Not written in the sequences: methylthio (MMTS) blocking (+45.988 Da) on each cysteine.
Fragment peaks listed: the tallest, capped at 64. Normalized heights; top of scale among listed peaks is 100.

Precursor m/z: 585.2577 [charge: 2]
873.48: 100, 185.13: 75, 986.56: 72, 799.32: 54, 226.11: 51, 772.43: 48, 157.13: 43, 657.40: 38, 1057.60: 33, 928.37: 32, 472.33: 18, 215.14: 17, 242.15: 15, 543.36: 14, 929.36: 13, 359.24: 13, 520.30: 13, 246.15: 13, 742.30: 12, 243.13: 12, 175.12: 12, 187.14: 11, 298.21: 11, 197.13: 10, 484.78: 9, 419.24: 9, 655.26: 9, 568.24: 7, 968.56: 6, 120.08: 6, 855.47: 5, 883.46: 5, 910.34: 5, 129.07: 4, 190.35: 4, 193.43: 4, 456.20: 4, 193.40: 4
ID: GALEGSSCPFR, probability 99%
Molecular formula: C48H76N14O16S2; Calculated mass: 1168.5005 Da; Precursor error: +0.3 ppm; Intensity explained: 20%; Neutral mass: 1168.501 Da; Order taken from the database: G1-A2, P9-F10
What each peak is:
y7	799.32
y8	928.37
b3	242.15
y6	742.30
y1	175.12
y3	419.24
y5	655.26
y4	568.24
imm(F)	120.08
y8-H2O	910.34
b2	129.07

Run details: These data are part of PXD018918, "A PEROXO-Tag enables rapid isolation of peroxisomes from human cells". Sample origin: Homo sapiens. S-Trap digestion with trypsin; pooled whole-cell or IP peptides fractionated by basic reversed-phase HPLC; nano-LC on C18 with Q Exactive HF-X, top-20 data-dependent acquisition for spectral libraries. Recorded for this sample: strain: HEK293T; material: whole-cell lysate; extract: none (whole-cell digest); pool: Control-PEROXO and HA-PEROXO cells combined, high pH fractionated. Cleaved with trypsin. What were the spectra measured on? Q Exactive HF-X.